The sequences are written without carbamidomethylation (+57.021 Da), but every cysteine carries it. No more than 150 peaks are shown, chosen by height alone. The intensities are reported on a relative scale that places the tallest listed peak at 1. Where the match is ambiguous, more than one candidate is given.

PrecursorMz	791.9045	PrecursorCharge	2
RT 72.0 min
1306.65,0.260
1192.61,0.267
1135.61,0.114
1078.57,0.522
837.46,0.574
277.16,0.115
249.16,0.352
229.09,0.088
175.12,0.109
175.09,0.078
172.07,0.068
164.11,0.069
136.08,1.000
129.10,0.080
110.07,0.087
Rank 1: YLNGGPGSPAFAYLR
Confidence in the match: 90%
Other possibilities: n/a
Chemical formula: C74H107N19O20
Error: +0.3 ppm
Measured neutral mass: 1581.794 Da
Identified fragments: immonium Y = 136.08 | internal NG = 172.07 | y1 = 175.12 | internal NGG = 229.09 | a2 = 249.16 | b2 = 277.16 | y7 = 837.46 | y10 = 1078.57 | y12 = 1192.61 | y13 = 1306.65

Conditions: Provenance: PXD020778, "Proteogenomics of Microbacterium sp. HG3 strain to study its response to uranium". Source organism: Microbacterium sp. The sample was digested using trypsin. Acquisition was done on Q Exactive HF.